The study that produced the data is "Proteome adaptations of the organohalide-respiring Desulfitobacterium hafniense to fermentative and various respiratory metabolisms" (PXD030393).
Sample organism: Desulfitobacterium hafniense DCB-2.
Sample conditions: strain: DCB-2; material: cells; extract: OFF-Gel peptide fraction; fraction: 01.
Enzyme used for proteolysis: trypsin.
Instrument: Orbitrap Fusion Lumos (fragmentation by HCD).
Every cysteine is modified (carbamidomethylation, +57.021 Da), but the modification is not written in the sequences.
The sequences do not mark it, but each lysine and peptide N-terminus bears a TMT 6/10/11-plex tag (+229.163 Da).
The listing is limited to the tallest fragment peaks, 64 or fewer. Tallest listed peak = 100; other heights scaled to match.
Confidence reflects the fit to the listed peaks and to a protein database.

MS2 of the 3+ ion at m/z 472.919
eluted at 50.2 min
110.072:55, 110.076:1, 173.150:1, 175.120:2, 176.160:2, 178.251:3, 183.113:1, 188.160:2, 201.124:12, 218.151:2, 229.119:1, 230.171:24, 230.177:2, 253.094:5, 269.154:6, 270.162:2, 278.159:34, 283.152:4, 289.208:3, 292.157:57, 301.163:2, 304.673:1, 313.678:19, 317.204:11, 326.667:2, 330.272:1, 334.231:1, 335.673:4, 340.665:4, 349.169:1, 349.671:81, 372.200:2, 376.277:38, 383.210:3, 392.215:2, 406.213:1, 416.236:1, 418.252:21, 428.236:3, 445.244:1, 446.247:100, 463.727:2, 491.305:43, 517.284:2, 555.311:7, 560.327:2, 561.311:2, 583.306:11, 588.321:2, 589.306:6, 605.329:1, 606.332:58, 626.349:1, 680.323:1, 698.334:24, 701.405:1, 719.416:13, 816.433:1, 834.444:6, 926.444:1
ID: SEHDLN(deam)DK 0.99
Modified residues: deamidation on N6; Chemical formula: C54[13C]8H99N13[15N]2O22; Monoisotopic mass: 1415.7298 Da; Share of listed intensity explained: 85%; Bonds covered: 7 of 7; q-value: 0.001; Protein: Peptidyl-prolyl cis-trans isomerase (Dhaf_2997, B8FYU7); Neutral mass: 1415.735 Da
Ion assignments:
110.072:55 = immonium H, 110.076:1 = n/a, 173.150:1 = n/a, 175.120:2 = n/a, 176.160:2 = n/a, 178.251:3 = n/a, 183.113:1 = n/a, 188.160:2 = n/a, 201.124:12 = internal DL-CO, 218.151:2 = n/a, 229.119:1 = internal DL, 230.171:24 = cleaved tag, 230.177:2 = n/a, 253.094:5 = internal HD, 269.154:6 = n/a, 270.162:2 = n/a, 278.159:34 = n/a, 283.152:4 = b3-H2O++, 289.208:3 = a1+, 292.157:57 = b3++, 301.163:2 = n/a, 304.673:1 = n/a, 313.678:19 = n/a, 317.204:11 = b1+, 326.667:2 = n/a, 330.272:1 = n/a, 334.231:1 = n/a, 335.673:4 = n/a, 340.665:4 = b4-H2O++, 349.169:1 = n/a, 349.671:81 = b4++, 372.200:2 = n/a, 376.277:38 = y1+, 383.210:3 = n/a, 392.215:2 = n/a, 406.213:1 = b5++, 416.236:1 = n/a, 418.252:21 = a2+, 428.236:3 = b2-H2O+, 445.244:1 = n/a, 446.247:100 = b2+, 463.727:2 = b6++, 491.305:43 = y2+, 517.284:2 = n/a, 555.311:7 = a3+, 560.327:2 = n/a, 561.311:2 = n/a, 583.306:11 = b3+, 588.321:2 = y3-H2O+, 589.306:6 = y3-NH3+, 605.329:1 = n/a, 606.332:58 = y3+, 626.349:1 = n/a, 680.323:1 = b4-H2O+, 698.334:24 = b4+, 701.405:1 = y4-H2O+, 719.416:13 = y4+, 816.433:1 = y5-H2O+, 834.444:6 = y5+, 926.444:1 = b6+